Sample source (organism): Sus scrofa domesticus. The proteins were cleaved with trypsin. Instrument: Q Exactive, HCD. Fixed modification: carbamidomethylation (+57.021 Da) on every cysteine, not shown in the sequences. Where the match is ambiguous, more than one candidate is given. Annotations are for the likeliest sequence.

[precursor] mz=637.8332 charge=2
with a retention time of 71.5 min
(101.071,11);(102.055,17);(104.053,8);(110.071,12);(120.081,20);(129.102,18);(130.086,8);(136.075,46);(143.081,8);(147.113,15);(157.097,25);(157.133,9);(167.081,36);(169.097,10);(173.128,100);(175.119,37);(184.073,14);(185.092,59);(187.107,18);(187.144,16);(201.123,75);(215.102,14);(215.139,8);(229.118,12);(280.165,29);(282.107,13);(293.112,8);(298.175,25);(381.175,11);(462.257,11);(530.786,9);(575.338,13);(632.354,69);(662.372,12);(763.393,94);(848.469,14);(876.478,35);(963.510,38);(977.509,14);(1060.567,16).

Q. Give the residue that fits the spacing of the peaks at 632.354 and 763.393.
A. Difference 131.039, in line with methionine (M) (residue mass 131.040).

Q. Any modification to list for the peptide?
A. No.

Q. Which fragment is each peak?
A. 175.119 (y1); 575.338 (y5); 632.354 (y6); 763.393 (y7); 876.478 (y8); 963.510 (y9); 1060.567 (y10); 530.786 (y10^2+); 215.102 (b2); 381.175 (b4-18); 187.107 (a2); 280.165 (int(PSI-18)); 298.175 (int(PSI)); 104.053 (imm(M))

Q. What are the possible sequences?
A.
#1 VDPSIMGGMIVR (near certain, 99%)

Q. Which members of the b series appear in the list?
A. b2.